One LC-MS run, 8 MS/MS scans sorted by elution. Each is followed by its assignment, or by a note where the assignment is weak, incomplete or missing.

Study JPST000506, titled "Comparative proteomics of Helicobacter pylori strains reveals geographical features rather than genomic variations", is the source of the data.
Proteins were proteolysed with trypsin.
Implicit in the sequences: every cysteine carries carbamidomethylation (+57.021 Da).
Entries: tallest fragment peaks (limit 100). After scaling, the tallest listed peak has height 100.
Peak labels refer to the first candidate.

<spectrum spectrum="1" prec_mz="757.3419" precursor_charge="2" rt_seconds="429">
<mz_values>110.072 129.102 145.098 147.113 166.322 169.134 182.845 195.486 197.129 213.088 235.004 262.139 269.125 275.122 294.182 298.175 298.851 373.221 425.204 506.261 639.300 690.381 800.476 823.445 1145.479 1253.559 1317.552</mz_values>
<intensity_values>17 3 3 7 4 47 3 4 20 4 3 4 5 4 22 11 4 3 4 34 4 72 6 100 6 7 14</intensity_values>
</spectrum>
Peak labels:
| m/z | ion |
|---|---|
| 147.11 | y1 +K |
| 262.14 | y2 +D |
| 425.20 | y3 +Y |
| 1145.48 | y10 |
| 1317.55 | y12 +TA |
| 197.13 | b2 +PV |
| 298.18 | b3 +T |
| 129.10 | y1-H2O |
| 1253.56 | y12-CH4SO |
| 169.13 | a2 |
Potential peptides:
1) PVTASDSNGM(ox)IYDK (85%)
Monoisotopic mass: 1512.6766 Da; Error: -4.9 ppm; Backbone bonds with an ion: 6 of 13; Taxon: Helicobacter pylori; Stretches of unproven order: P1-V2, S5-I11

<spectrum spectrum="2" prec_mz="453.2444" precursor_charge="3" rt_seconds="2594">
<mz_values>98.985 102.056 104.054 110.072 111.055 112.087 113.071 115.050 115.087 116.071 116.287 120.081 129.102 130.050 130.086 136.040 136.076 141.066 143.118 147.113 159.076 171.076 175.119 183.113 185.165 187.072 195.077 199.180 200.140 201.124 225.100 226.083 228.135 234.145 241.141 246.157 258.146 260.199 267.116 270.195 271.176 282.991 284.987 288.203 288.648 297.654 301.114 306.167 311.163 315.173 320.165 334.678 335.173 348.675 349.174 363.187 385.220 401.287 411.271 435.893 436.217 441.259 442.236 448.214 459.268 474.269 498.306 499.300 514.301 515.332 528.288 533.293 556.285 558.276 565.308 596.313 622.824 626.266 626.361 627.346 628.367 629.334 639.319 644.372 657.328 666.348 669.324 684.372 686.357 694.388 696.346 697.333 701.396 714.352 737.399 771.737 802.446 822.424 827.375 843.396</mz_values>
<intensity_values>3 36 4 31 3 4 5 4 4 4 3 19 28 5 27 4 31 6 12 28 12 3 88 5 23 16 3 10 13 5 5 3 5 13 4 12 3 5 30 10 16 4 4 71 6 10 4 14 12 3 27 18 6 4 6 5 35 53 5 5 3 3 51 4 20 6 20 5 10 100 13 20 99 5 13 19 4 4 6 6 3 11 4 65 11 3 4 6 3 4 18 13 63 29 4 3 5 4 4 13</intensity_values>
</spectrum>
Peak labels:
| m/z | ion |
|---|---|
| 175.12 | y1 +R |
| 288.20 | y2 +I |
| 401.29 | y3 +L |
| 515.33 | y4 +N |
| 644.37 | y5 +E |
| 701.40 | y6 +G |
| 802.45 | y7 +T |
| 270.20 | b2 +RL |
| 385.22 | b3 +D |
| 442.24 | b4 +G |
| 556.29 | b5 +N |
| 657.33 | b6 +T |
| 714.35 | b7 +G |
| 843.40 | b8 +E |
| 271.18 | y2-NH3 |
| 498.31 | y4-NH3 |
| 626.36 | y5-H2O |
| 627.35 | y5-NH3 |
| 684.37 | y6-NH3 |
| 639.32 | b6-H2O |
| 320.17 | b6-H2O(2+) |
| 696.35 | b7-H2O |
| 697.33 | b7-NH3 |
| 348.68 | b7-H2O(2+) |
| 528.29 | a5 |
| 629.33 | a6 |
| 686.36 | a7 |
| 141.07 | internal TG-H2O |
| 159.08 | internal TG |
| 187.07 | internal GE |
| 200.14 | internal NL-CO |
| 228.14 | internal NL |
| 301.11 | internal GEN |
| 102.06 | immonium E |
| 112.09 | immonium R-NH3 |
Potential peptides:
1) RLDGNTGENLIR (99%)
Monoisotopic mass: 1356.7110 Da; Error: +0.3 ppm; Backbone bonds with an ion: 10 of 11; Taxon: Helicobacter pylori; Stretches of unproven order: R1-L2

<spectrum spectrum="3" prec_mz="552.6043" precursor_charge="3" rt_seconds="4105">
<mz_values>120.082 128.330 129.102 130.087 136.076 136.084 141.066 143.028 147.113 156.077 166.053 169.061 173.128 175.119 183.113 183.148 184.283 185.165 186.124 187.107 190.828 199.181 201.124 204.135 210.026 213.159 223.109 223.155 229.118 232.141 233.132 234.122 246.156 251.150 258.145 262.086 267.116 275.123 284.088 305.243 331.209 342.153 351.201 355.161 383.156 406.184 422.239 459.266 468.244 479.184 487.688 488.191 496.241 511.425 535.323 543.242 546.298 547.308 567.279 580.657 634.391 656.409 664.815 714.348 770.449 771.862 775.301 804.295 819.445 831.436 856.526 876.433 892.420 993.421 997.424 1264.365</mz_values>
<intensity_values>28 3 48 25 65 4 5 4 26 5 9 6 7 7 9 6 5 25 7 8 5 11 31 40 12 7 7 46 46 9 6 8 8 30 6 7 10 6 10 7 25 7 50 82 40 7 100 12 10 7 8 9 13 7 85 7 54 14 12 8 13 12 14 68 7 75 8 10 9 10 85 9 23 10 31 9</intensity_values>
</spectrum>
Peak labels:
| m/z | ion |
|---|---|
| 175.12 | y1 +R |
| 232.14 | y2 +G |
| 331.21 | y3 +V |
| 459.27 | y4 +Q |
| 546.30 | y5 +S |
| 664.82 | y12(2+) |
| 714.35 | y13(2+) +V |
| 771.86 | y14(2+) +D |
| 229.12 | b2 +ID |
| 997.42 | b9 |
| 201.12 | a2 |
Potential peptides:
1) IDVGDRN(-nh3)DEISQVGR (70%)

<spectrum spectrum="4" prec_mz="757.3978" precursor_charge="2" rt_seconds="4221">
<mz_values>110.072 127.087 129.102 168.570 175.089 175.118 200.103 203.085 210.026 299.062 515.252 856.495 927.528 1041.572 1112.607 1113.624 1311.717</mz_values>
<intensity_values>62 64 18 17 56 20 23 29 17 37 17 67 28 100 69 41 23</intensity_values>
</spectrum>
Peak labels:
| m/z | ion |
|---|---|
| 175.12 | y1 +R |
| 856.50 | y7 |
| 927.53 | y8 +A |
| 1041.57 | y9 +N |
| 1112.61 | y10 +A |
| 1311.72 | y12 +AQ |
| 203.09 | b2 +AM |
| 175.09 | a2 |
| 200.10 | internal AQ |
Potential peptides:
1) AMAQANAVQQNVLR (90%)
Monoisotopic mass: 1512.7831 Da; Error: -1.4 ppm; Backbone bonds with an ion: 6 of 13; Taxon: Helicobacter pylori; Stretches of unproven order: A1-M2, A3-Q4, V8-L13

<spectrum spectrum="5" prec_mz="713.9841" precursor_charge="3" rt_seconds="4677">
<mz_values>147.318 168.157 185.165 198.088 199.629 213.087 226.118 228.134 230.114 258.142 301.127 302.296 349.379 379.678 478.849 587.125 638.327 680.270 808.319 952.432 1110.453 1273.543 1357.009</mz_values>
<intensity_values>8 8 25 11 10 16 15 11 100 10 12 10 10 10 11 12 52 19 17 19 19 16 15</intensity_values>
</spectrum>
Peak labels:
| m/z | ion |
|---|---|
| 230.11 | y2 +PN |
| 301.13 | b2 +HY |
| 680.27 | b5 +YTD |
| 808.32 | b6 +Q |
| 1110.45 | b9 +SSQ |
| 213.09 | y2-NH3 |
| 226.12 | internal PQ |
| 228.13 | internal NL |
| 638.33 | internal PQNLNA |
Potential peptides:
1) HYYTDQSSQYPQNLNAPN (90%)
Monoisotopic mass: 2138.9294 Da; Error: +0.5 ppm; Backbone bonds with an ion: 5 of 17; Stretches of unproven order: H1-Y2, Y3-D5, S7-Q9, Y10-A16, P17-N18

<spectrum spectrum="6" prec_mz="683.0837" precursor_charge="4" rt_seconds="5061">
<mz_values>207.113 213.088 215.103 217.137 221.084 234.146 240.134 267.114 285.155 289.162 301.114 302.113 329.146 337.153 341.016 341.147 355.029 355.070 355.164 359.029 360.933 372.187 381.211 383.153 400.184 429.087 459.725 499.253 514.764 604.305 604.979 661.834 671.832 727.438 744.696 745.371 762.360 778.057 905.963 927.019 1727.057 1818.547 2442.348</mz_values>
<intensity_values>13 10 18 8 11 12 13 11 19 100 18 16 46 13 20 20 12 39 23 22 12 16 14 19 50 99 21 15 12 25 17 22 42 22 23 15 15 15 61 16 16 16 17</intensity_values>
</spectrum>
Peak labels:
| m/z | ion |
|---|---|
| 289.16 | y2 +NR |
| 459.73 | y7(2+) |
| 671.83 | y11(2+) |
| 905.96 | y15(2+) |
| 604.31 | y15(3+) |
| 215.10 | b2 +VD |
| 329.15 | b3 +N |
| 400.18 | b4 +A |
| 499.25 | b5 +V |
| 383.15 | b4-NH3 |
| 372.19 | a4 |
| 285.16 | internal NAV |
| 301.11 | internal DNA |
| 341.15 | internal PDQ |
Potential peptides:
1) VDNAVASFDPDQKPIVDKN(deam)DRDNR (80%)

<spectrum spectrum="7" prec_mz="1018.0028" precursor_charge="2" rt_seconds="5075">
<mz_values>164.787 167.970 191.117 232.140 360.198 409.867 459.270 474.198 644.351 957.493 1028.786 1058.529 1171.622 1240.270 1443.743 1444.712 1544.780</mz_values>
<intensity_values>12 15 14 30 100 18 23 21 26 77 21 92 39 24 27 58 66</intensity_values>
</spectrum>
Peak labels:
| m/z | ion |
|---|---|
| 232.14 | y2 +GR |
| 360.20 | y3 +Q |
| 459.27 | y4 +V |
| 644.35 | y6 +NA |
| 957.49 | y9 +NQA |
| 1058.53 | y10 +T |
| 1171.62 | y11 +L |
| 1443.74 | y14 +GSQ |
| 1544.78 | y15 +T |
| 474.20 | b5-NH3 |
| 191.12 | a2 |
Potential peptides:
1) AFNSATGSQLTNQANAVQGR (90%)
Monoisotopic mass: 2033.9879 Da; Error: +1.6 ppm; Backbone bonds with an ion: 9 of 19; Taxon: Helicobacter pylori; Stretches of unproven order: A1-A5, G7-Q9, N12-A14, N15-A16, G19-R20

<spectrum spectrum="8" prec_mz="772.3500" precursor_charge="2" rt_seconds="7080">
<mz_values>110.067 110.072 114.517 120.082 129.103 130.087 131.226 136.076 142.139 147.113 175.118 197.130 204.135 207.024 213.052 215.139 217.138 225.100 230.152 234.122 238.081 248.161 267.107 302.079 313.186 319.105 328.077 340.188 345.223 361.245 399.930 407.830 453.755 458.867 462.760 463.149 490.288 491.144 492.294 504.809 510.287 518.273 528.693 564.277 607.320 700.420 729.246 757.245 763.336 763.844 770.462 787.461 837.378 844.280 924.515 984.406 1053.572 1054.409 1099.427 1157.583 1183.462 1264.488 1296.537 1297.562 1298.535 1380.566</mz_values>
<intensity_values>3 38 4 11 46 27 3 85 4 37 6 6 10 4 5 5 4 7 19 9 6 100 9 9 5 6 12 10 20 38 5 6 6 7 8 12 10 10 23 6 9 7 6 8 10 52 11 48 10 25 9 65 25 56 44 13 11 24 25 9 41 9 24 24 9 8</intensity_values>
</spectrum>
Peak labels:
| m/z | ion |
|---|---|
| 147.11 | y1 +K |
| 248.16 | y2 +T |
| 361.25 | y3 +I |
| 490.29 | y4 +E |
| 700.42 | y6 +PL |
| 787.46 | y7 +S |
| 924.52 | y8 +H |
| 462.76 | y8(2+) |
| 1053.57 | y9 +E |
| 213.05 | b2 +DN(-nh3) |
| 328.08 | b3 +D |
| 491.14 | b4 +Y |
| 757.25 | b6 +EH |
| 844.28 | b7 +S |
| 1054.41 | b9 +PL |
| 1183.46 | b10 +E |
| 1296.54 | b11 +I |
| 129.10 | y1-H2O |
| 130.09 | y1-NH3 |
| 230.15 | y2-H2O |
| 453.76 | y8-H2O(2+) |
| 518.27 | y9-H2O(2+) |
| 1380.57 | b12-NH3 |
| 463.15 | a4 |
| 729.25 | a6 |
| 763.34 | prec-H2O(2+) |
| 763.84 | prec-NH3(2+) |
| 197.13 | internal IT-H2O |
| 215.14 | internal IT |
| 225.10 | internal HS |
| 267.11 | internal EH |
| 340.19 | internal PLE |
| 110.07 | immonium H |
| 136.08 | immonium Y |
Potential peptides:
1) DN(-nh3)DYEHSPLEITK (70%)